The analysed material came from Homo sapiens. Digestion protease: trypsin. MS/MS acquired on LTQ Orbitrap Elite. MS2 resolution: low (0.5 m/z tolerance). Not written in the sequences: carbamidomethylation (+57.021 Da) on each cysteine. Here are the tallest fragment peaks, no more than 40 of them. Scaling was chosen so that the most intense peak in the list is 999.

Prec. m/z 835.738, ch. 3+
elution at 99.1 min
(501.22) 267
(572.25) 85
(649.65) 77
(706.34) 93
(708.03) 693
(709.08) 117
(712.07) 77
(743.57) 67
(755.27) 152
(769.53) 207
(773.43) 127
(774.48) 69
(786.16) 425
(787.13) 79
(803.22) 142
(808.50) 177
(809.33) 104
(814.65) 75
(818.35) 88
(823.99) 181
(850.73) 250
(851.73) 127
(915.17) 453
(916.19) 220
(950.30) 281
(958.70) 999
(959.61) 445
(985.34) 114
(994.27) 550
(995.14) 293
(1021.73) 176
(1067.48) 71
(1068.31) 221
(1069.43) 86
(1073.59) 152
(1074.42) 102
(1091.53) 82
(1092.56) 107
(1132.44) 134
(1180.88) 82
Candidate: EIEM(ox)ASEERPPAQALEIM(ox)MGLK
Match probability: 55%
Other possibilities: EIEM(ox)ASEERPPAQALEIMM(ox)GLK (45%)
Same sequence; the site is what is uncertain.
Protein: Microtubule-associated protein 4 (MAP4, P27816) | Position in protein: 225-246
Labelled peaks under the best match:
950.30 → y8
786.16 → y14(2+)
850.73 → y15(2+)
915.17 → y16(2+)
958.70 → y17(2+)
994.27 → y18(2+)
1067.48 → y19(2+)
712.07 → y19(3+)
755.27 → y20(3+)
708.03 → y6 or y13(2+)
1132.44 → y10-NH3 or y20(2+)